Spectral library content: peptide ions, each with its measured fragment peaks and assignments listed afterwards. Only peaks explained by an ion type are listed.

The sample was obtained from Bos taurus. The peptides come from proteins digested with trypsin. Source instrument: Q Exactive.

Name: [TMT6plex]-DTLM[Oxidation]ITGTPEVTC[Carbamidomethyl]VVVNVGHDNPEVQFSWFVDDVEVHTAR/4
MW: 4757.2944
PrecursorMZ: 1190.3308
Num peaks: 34
110.071 40 immonium H
120.080 45 immonium F
159.091 100 immonium W
175.119 26 y1
199.108 27 internal-TP
227.102 95 internal-PE
230.170 23 cleaved tag
274.118 19 internal-SW
326.171 53 internal-PEV
345.196 15 b1
347.203 29 y3
427.217 19 internal-TPEV
446.244 14 b2
484.262 45 y4
559.331 28 b3
583.331 37 y5
642.364 13 b4-CH4SO
644.321 18 y11++
706.362 42 b4
712.370 27 y6
811.439 50 y7
819.445 38 b5
920.501 24 b6
926.467 52 y8
977.516 18 b7
1014.564 29 b8-CH4SO
1041.494 79 y9
1060.557 18 b8-H2O
1078.564 98 b8
1140.563 79 y10
1287.634 74 y11
1462.219 15 b25++
1473.708 35 y12
1560.736 34 y13
Posterior probability: 99%